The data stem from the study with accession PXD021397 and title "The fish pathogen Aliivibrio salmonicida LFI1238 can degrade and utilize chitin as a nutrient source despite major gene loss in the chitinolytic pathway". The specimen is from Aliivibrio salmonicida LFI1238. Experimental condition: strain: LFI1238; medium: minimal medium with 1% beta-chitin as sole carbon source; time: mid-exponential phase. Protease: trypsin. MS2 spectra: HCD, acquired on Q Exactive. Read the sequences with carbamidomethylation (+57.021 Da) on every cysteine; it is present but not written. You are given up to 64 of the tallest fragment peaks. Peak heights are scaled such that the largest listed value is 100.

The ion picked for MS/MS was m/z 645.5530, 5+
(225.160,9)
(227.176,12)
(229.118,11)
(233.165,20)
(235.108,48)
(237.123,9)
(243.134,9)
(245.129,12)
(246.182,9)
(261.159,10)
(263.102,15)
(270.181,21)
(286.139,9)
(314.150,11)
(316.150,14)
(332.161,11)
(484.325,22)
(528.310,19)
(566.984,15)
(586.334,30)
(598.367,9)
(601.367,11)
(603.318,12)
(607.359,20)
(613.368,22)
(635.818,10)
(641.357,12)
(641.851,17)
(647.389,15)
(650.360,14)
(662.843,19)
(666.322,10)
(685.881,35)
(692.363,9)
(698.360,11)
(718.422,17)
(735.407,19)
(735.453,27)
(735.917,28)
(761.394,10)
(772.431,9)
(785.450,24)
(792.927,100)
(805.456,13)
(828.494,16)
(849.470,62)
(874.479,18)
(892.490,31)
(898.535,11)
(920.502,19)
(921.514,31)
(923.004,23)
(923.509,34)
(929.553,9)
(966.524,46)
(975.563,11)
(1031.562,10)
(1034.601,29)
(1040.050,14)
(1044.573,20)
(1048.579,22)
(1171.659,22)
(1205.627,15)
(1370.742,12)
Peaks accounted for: internal-LL = 227.176, internal-ID = 229.118, internal-FI-CO = 233.165, internal-FS = 235.108, internal-PF = 245.129, internal-FI = 261.159, b3 = 270.181, internal-LGD = 286.139, internal-SPF-H2O = 314.150, internal-SPF = 332.161, y10^2 = 586.334, y5 = 607.359, y11-H2O^2 = 641.357, y11-NH3^2 = 641.851, y11^2 = 650.360, y12^2 = 685.881, y6-NH3 = 718.422, y13^2 = 735.407, y6 = 735.453, y14^2 = 792.927, y15^2 = 849.470, y8 = 921.514, y16^2 = 923.004, y16^2+i = 923.509, y17^2 = 966.524, y9 = 1034.601, y18^2 = 1040.050, b11 = 1048.579, y10 = 1171.659, y12 = 1370.742
Sequence: GVLLVHGLGDSPFSFIDVAQHLADKGYLVR
Posterior probability: 99%
Mods: none
Chemical formula: C149H231N39O41
Backbone bonds with an ion: 15 of 29
Protein match: Lipoprotein (VSAL_II0099, B6EQ84)
Residues whose order the peaks leave open: G1-L3, L4-S11, A23-D24, G26-R30